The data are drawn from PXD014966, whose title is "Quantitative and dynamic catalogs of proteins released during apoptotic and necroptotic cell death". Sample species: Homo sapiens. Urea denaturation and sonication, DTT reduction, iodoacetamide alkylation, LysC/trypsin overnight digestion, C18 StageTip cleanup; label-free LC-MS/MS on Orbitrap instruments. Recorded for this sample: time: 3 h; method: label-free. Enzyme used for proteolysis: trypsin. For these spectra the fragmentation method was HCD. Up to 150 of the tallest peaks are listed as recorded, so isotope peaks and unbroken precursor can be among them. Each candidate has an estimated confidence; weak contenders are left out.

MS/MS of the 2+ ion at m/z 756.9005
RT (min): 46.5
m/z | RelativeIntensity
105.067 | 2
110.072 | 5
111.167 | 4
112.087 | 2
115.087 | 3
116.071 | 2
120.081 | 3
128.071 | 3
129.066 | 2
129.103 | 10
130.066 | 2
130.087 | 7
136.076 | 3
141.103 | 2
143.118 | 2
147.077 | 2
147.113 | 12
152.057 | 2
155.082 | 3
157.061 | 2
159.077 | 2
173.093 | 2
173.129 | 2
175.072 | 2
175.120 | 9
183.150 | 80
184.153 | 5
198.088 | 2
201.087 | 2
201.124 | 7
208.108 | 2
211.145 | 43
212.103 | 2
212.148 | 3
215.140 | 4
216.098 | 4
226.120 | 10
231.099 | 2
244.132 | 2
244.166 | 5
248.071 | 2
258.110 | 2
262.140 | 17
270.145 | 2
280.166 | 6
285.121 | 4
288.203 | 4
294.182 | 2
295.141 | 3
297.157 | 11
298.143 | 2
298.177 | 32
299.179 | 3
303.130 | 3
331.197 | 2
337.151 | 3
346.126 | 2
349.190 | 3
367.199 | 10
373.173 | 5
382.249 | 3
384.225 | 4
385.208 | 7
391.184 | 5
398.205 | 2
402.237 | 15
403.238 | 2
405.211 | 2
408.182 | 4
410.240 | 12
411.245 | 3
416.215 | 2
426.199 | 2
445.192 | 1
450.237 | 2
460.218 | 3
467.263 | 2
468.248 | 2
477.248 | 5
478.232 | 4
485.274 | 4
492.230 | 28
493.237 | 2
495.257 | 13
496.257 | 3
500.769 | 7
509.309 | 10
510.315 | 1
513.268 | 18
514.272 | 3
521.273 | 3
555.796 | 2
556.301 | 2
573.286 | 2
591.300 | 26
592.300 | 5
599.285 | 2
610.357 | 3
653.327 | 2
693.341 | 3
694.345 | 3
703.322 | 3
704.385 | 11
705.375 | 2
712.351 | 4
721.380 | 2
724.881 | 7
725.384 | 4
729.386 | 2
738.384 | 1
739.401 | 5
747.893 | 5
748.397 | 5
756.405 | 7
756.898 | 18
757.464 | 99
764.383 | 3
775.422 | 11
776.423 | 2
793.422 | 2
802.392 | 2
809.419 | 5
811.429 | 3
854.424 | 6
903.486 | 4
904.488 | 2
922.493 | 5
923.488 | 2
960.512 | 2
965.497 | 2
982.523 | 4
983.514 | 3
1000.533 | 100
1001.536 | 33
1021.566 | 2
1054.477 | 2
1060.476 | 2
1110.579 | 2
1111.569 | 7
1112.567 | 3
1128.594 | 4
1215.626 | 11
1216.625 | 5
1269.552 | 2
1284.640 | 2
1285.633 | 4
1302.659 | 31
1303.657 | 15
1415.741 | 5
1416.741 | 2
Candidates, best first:
* PLSSQPQAIVTEDK - very high
Monoisotopic mass: 1511.7831 Da; Precursor error: +2.2 ppm; Bonds covered: 13 of 13; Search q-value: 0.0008; Species: Homo sapiens; Measured neutral mass: 1511.786 Da; Order not shown by the fragments: none
Interpreted peaks: y1 at 147.113; y2 at 262.140; y3 at 391.184; y4 at 492.230; y5 at 591.300; y6 at 704.385; y7 at 775.422; y8 at 903.486; y9 at 1000.533; y9^2 at 500.769; y10 at 1128.594; y11 at 1215.626; y12 at 1302.659; y13 at 1415.741; b2 at 211.145; b3 at 298.177; b4 at 385.208; b5 at 513.268; b7 at 738.384; b8 at 809.419; b9 at 922.493; b10 at 1021.566; y1-H2O at 129.103; y1-NH3 at 130.087; y2-H2O at 244.132; y3-H2O at 373.173; y5-H2O at 573.286; y9-H2O at 982.523; y10-H2O at 1110.579; y10-NH3 at 1111.569; y10-H2O^2 at 555.796; y12-H2O at 1284.640; y12-NH3 at 1285.633; b3-H2O at 280.166; b4-H2O at 367.199; b5-H2O at 495.257; a2 at 183.150; a5 at 485.274; precursor-H2O^2 at 747.893; precursor^2 at 756.898; internal SS-CO at 147.077; internal SS-H2O at 157.061; internal LS-CO at 173.129; internal SS at 175.072; internal SQ-H2O at 198.088; internal LS at 201.124; internal SQ at 216.098; internal QP at 226.120; internal TE at 231.099; internal SSQ-H2O at 285.121; internal PQA at 297.157; internal SSQ at 303.130; internal TED at 346.126; internal PQAI at 410.240; internal LSSQ at 416.215; internal VTED at 445.192; internal PQAIV at 509.309; internal PQAIVT at 610.357; a2+i at 184.153; b2+i at 212.148; b3+i at 299.179; internal PQAI+i at 411.245; y4+i at 493.237; b5-H2O+i at 496.257; internal PQAIV+i at 510.315; b5+i at 514.272; y10-H2O^2+i at 556.301; y5+i at 592.300; precursor-H2O^2+i at 748.397; y7+i at 776.423; y8+i at 904.488; b9+i at 923.488; y9+i at 1001.536; y10-NH3+i at 1112.567; y11+i at 1216.625; y12+i at 1303.657; y13+i at 1416.741